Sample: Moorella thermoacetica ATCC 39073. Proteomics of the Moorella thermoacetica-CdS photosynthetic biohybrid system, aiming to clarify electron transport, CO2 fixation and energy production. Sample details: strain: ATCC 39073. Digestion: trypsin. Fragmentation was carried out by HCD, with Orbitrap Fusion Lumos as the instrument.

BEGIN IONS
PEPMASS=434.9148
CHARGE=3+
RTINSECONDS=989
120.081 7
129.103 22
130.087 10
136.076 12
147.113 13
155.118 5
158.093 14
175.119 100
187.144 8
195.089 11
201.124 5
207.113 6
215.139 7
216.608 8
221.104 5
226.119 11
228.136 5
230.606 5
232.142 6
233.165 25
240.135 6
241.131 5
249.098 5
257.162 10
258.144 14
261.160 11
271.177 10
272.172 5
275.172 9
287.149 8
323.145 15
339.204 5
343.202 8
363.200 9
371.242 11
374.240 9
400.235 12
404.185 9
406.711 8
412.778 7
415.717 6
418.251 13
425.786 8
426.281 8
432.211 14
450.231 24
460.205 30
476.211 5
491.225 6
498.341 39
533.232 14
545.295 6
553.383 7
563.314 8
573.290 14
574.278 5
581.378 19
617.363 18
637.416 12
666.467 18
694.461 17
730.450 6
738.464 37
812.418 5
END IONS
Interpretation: GHQHLIGSVVQK [0.99]
PTMs: none
Elemental formula: C57H95N19O16
Explained intensity: 30%
Bonds covered: 9 of 11
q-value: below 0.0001
Observed mass: 1301.723 Da
Matched peaks: y1-18 = 129.103 | y1-17 = 130.087 | y1 = 147.113 | b2 = 195.089 | b4^2 = 230.606 | y2-18 = 257.162 | y2-17 = 258.144 | y2 = 275.172 | b5^2 = 287.149 | b3 = 323.145 | b7-18^2 = 363.200 | y3 = 374.240 | b8-18^2 = 406.711 | b8^2 = 415.717 | a4 = 432.211 | b4 = 460.205 | a5 = 545.295 | b5 = 573.290 | y6 = 617.363 | y7 = 730.450 | b8-18 = 812.418